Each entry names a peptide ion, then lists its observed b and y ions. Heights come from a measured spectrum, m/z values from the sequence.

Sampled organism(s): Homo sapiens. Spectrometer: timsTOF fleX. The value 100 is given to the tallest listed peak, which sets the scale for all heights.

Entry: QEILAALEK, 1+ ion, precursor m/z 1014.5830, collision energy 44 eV
371.1925	100	b3
460.2766	81	y4
484.2766	31	b4
531.3137	52	y5
555.3137	52	b5
626.3508	26	b6
644.3978	9	y6
739.4349	54	b7
868.4775	41	b8

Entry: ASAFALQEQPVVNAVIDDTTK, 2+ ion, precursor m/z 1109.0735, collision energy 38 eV
448.2191	88	b5
464.2351	62	y4
561.3031	88	b6
579.2620	92	y5
689.3617	66	b7
692.3461	29	y6
791.4146	100	y7
818.4043	14	b8
946.4629	97	b9
976.4946	78	y9
1075.5630	100	y10
1271.6842	75	y12
1399.7428	38	y13
1528.7853	32	y14

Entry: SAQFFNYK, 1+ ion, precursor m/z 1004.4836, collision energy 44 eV
424.2191	24	y3
434.2034	69	b4
571.2875	51	y4
695.3148	55	b6
718.3559	100	y5
846.4145	26	y6
858.3781	40	b7

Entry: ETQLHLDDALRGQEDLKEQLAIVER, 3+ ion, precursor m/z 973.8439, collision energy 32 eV
609.2991	60	b5
700.4352	70	y6
722.3832	34	b6
917.9501	72	b16 2+
981.9976	100	b17 2+
984.5472	36	y17 2+
1042.0608	31	y18 2+
1046.5189	49	b18 2+
1224.6458	10	y21 2+